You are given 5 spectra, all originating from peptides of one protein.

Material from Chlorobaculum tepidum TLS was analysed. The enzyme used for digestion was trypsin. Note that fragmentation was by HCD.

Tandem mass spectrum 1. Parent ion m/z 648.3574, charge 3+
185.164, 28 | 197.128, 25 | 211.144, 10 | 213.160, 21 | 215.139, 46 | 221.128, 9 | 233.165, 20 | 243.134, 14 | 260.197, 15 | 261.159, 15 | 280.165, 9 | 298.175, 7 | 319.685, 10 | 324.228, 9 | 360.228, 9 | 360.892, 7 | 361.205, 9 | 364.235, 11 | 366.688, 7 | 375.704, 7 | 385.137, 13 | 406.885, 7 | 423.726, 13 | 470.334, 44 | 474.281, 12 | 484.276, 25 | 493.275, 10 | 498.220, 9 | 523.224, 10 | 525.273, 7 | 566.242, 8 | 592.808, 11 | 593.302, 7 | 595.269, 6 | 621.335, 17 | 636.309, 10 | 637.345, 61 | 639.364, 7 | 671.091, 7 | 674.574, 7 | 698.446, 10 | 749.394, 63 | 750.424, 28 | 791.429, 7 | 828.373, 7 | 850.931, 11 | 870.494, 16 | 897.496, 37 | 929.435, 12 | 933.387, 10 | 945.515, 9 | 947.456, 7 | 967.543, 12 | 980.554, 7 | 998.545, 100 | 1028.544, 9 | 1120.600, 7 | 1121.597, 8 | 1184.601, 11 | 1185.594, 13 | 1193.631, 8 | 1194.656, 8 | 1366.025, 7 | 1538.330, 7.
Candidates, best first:
* ILHEQQPVTFLYWIR (confident, 99%)
Peak annotations:
185.164, 28 none | 197.128, 25 internal PV | 211.144, 10 none | 213.160, 21 none | 215.139, 46 none | 221.128, 9 none | 233.165, 20 internal FL-CO | 243.134, 14 none | 260.197, 15 none | 261.159, 15 internal FL | 280.165, 9 internal PVT-H2O | 298.175, 7 internal PVT | 319.685, 10 none | 324.228, 9 none | 360.228, 9 none | 360.892, 7 none | 361.205, 9 none | 364.235, 11 b3 | 366.688, 7 b6-NH3^2 | 375.704, 7 none | 385.137, 13 none | 406.885, 7 none | 423.726, 13 b7^2 | 470.334, 44 none | 474.281, 12 y3 | 484.276, 25 none | 493.275, 10 b4 | 498.220, 9 none | 523.224, 10 internal HEQQ | 525.273, 7 internal TFLY | 566.242, 8 none | 592.808, 11 none | 593.302, 7 none | 595.269, 6 none | 621.335, 17 b5 | 636.309, 10 none | 637.345, 61 y4 | 639.364, 7 none | 671.091, 7 none | 674.574, 7 none | 698.446, 10 none | 749.394, 63 b6 | 750.424, 28 y5 | 791.429, 7 none | 828.373, 7 none | 850.931, 11 none | 870.494, 16 none | 897.496, 37 y6 | 929.435, 12 none | 933.387, 10 none | 945.515, 9 b8 | 947.456, 7 none | 967.543, 12 none | 980.554, 7 none | 998.545, 100 y7 | 1028.544, 9 b9-H2O | 1120.600, 7 none | 1121.597, 8 none | 1184.601, 11 none | 1185.594, 13 none | 1193.631, 8 b10 | 1194.656, 8 y9 | 1366.025, 7 none | 1538.330, 7 none.

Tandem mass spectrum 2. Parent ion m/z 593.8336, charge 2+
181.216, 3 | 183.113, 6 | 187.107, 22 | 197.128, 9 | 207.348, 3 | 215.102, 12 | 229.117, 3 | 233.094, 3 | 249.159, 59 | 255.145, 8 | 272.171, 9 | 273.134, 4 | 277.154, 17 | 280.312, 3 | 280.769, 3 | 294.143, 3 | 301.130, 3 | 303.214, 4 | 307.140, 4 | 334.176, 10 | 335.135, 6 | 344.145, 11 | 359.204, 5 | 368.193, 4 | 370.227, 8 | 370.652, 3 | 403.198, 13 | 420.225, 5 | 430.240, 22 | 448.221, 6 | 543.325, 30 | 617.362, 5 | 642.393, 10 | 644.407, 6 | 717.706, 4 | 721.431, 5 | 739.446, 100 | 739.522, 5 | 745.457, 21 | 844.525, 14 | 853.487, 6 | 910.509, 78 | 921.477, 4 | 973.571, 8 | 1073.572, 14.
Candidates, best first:
* LYGNPVIASPR (confident, 99%)
Peak annotations:
181.216, 3 none | 183.113, 6 none | 187.107, 22 none | 197.128, 9 internal PV | 207.348, 3 none | 215.102, 12 none | 229.117, 3 none | 233.094, 3 none | 249.159, 59 a2 | 255.145, 8 y2-NH3 | 272.171, 9 y2 | 273.134, 4 none | 277.154, 17 b2 | 280.312, 3 none | 280.769, 3 none | 294.143, 3 none | 301.130, 3 none | 303.214, 4 none | 307.140, 4 none | 334.176, 10 b3 | 335.135, 6 internal YGN | 344.145, 11 none | 359.204, 5 y3 | 368.193, 4 internal GNPV | 370.227, 8 y7^2 | 370.652, 3 none | 403.198, 13 none | 420.225, 5 a4 | 430.240, 22 y4 | 448.221, 6 b4 | 543.325, 30 y5 | 617.362, 5 none | 642.393, 10 y6 | 644.407, 6 none | 717.706, 4 none | 721.431, 5 y7-H2O | 739.446, 100 y7 | 739.522, 5 none | 745.457, 21 none | 844.525, 14 none | 853.487, 6 y8 | 910.509, 78 y9 | 921.477, 4 none | 973.571, 8 none | 1073.572, 14 y10.
Looks chimeric with: DVEVTLIDRK, 2+, precursor 594.34. Ions: b2 215.102, y2 303.214, b3 344.145, y5 644.407, y6 745.457, y7 844.525, y8 973.571

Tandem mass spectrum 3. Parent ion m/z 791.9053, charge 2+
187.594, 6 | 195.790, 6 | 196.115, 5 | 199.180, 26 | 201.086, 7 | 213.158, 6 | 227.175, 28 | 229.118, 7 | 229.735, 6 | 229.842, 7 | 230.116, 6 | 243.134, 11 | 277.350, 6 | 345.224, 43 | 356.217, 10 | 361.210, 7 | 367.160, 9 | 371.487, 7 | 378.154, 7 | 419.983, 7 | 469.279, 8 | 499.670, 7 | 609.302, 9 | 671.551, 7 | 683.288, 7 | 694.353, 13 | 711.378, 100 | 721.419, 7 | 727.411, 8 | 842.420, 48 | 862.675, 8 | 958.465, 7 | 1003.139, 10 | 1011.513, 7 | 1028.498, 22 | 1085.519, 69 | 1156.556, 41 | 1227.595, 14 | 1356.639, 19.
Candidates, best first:
* LLEAAGWMPGPDGIR (confident, 99%)
Peak annotations:
187.594, 6 none | 195.790, 6 none | 196.115, 5 none | 199.180, 26 a2 | 201.086, 7 internal EA | 213.158, 6 none | 227.175, 28 b2 | 229.118, 7 none | 229.735, 6 none | 229.842, 7 none | 230.116, 6 none | 243.134, 11 internal LE | 277.350, 6 none | 345.224, 43 y3 | 356.217, 10 b3 | 361.210, 7 none | 367.160, 9 internal PGPD | 371.487, 7 none | 378.154, 7 none | 419.983, 7 none | 469.279, 8 none | 499.670, 7 none | 609.302, 9 none | 671.551, 7 none | 683.288, 7 none | 694.353, 13 y7-NH3 | 711.378, 100 y7 | 721.419, 7 none | 727.411, 8 none | 842.420, 48 y8 | 862.675, 8 none | 958.465, 7 none | 1003.139, 10 none | 1011.513, 7 none | 1028.498, 22 y9 | 1085.519, 69 y10 | 1156.556, 41 y11 | 1227.595, 14 y12 | 1356.639, 19 y13.

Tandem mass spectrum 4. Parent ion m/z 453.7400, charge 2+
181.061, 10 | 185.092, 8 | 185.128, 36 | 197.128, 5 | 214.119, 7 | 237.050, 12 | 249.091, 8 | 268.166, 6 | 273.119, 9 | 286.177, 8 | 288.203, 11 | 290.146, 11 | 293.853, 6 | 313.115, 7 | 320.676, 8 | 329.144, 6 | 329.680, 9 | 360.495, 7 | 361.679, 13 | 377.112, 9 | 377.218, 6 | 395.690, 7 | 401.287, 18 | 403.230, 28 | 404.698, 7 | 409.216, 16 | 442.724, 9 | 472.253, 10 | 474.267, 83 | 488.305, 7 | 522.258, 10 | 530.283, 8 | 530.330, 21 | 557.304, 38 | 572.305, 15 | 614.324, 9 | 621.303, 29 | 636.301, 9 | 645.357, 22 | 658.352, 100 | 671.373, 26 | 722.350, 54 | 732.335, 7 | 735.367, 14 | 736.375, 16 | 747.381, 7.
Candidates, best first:
* ALTM[+15.9949]AIDR (confident, 99%)
Peak annotations:
181.061, 10 none | 185.092, 8 none | 185.128, 36 b2 | 197.128, 5 none | 214.119, 7 none | 237.050, 12 none | 249.091, 8 none | 268.166, 6 b3-H2O | 273.119, 9 y2-NH3 | 286.177, 8 b3 | 288.203, 11 none | 290.146, 11 y2 | 293.853, 6 none | 313.115, 7 none | 320.676, 8 none | 329.144, 6 none | 329.680, 9 y6-CH4SO^2 | 360.495, 7 none | 361.679, 13 y6^2 | 377.112, 9 none | 377.218, 6 none | 395.690, 7 none | 401.287, 18 none | 403.230, 28 y3 | 404.698, 7 none | 409.216, 16 y7-H2O^2 | 442.724, 9 none | 472.253, 10 none | 474.267, 83 y4 | 488.305, 7 none | 522.258, 10 none | 530.283, 8 none | 530.330, 21 none | 557.304, 38 y5-CH4SO | 572.305, 15 none | 614.324, 9 none | 621.303, 29 y5 | 636.301, 9 none | 645.357, 22 none | 658.352, 100 y6-CH4SO | 671.373, 26 none | 722.350, 54 y6 | 732.335, 7 none | 735.367, 14 none | 736.375, 16 none | 747.381, 7 none.
Looks chimeric with: NM[+15.9949]DEILR, 2+, precursor 453.72. Ions: y2 288.203, b3 377.112, y3 401.287, y4 530.330, y5 645.357

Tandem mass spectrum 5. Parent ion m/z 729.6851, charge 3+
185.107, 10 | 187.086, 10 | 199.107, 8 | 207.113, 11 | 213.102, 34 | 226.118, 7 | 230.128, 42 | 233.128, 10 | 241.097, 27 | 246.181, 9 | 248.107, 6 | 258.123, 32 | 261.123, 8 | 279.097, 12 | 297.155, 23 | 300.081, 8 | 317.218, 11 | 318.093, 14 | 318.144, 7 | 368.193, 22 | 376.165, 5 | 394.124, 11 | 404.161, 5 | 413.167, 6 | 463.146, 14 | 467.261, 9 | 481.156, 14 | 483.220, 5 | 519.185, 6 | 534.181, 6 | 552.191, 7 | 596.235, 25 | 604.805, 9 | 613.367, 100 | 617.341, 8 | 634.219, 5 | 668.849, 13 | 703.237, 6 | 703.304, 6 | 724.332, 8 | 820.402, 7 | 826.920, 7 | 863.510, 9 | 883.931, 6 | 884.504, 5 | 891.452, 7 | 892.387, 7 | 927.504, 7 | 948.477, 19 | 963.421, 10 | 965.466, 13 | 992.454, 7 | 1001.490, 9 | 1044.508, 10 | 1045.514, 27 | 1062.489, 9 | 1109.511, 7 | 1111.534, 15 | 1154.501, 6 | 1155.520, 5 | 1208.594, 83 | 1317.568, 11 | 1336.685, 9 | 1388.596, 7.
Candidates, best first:
* WAYDDSIKPYGYDPAQAVK (confident, 99%)
Peak annotations:
185.107, 10 none | 187.086, 10 none | 199.107, 8 none | 207.113, 11 none | 213.102, 34 none | 226.118, 7 none | 230.128, 42 a2 | 233.128, 10 internal PY-CO | 241.097, 27 none | 246.181, 9 y2 | 248.107, 6 none | 258.123, 32 b2 | 261.123, 8 internal PY | 279.097, 12 internal YD | 297.155, 23 internal PAQ | 300.081, 8 internal DDS-H2O | 317.218, 11 y3 | 318.093, 14 internal DDS | 318.144, 7 internal PYG | 368.193, 22 internal PAQA | 376.165, 5 none | 394.124, 11 internal YDD | 404.161, 5 none | 413.167, 6 none | 463.146, 14 none | 467.261, 9 internal PAQAV | 481.156, 14 internal YDDS | 483.220, 5 none | 519.185, 6 none | 534.181, 6 none | 552.191, 7 none | 596.235, 25 internal PYGYD | 604.805, 9 y11^2 | 613.367, 100 y6 | 617.341, 8 none | 634.219, 5 none | 668.849, 13 y12^2 | 703.237, 6 none | 703.304, 6 none | 724.332, 8 none | 820.402, 7 none | 826.920, 7 none | 863.510, 9 none | 883.931, 6 y16^2 | 884.504, 5 none | 891.452, 7 y8 | 892.387, 7 none | 927.504, 7 none | 948.477, 19 y9 | 963.421, 10 none | 965.466, 13 y17^2 | 992.454, 7 none | 1001.490, 9 none | 1044.508, 10 none | 1045.514, 27 none | 1062.489, 9 none | 1109.511, 7 none | 1111.534, 15 y10 | 1154.501, 6 none | 1155.520, 5 none | 1208.594, 83 y11 | 1317.568, 11 none | 1336.685, 9 y12 | 1388.596, 7 none.

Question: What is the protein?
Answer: Peptide ABC transporter, periplasmic peptide-binding protein (CT1632, Q8KBZ8).

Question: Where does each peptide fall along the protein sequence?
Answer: LYGNPVIASPR (105-115), ALTMAIDR (308-315), WAYDDSIKPYGYDPAQAVK (340-358), LLEAAGWMPGPDGIR (359-373), ILHEQQPVTFLYWIR (494-508).

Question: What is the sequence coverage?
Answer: The sequence coverage is 68 of 542 residues, equal to 13%.